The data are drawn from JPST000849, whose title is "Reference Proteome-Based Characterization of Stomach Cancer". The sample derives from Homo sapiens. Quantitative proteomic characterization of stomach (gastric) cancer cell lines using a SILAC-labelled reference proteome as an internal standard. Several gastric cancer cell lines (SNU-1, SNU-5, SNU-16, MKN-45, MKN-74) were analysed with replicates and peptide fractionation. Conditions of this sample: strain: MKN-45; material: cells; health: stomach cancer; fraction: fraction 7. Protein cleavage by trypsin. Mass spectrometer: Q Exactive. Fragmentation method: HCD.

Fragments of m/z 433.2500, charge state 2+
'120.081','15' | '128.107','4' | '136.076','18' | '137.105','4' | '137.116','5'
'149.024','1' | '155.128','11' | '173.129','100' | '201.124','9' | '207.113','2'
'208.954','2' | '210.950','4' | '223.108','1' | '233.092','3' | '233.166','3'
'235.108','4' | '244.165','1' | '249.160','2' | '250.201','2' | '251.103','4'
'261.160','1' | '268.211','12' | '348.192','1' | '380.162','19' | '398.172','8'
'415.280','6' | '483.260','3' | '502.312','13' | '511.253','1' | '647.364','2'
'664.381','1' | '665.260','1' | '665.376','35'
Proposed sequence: SLYSFIK[+8.0142]
Probability correct: 0.99
Mods: a heavy SILAC label on K7; Formula: C36[13C]6H64N6[15N]2O11; Calculated monoisotopic mass: 864.4837 Da; Intensity explained: 92%; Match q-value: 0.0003; Taxon: Homo sapiens
Annotated peaks: y1 155.128; y2 268.211; y3 415.280; y4 502.312; y5 665.376; b2 201.124; y1-H2O 137.116; y2-H2O 250.201; y5-H2O 647.364; a2 173.129; internal SF-CO 207.113; internal YS-CO 223.108; internal YS-H2O 233.092; internal FI-CO 233.166; internal SF 235.108; internal YS 251.103; internal FI 261.160; internal SFI 348.192; internal YSF-H2O 380.162; internal YSF 398.172; internal LYSF 511.253; imm. F 120.081; imm. Y 136.076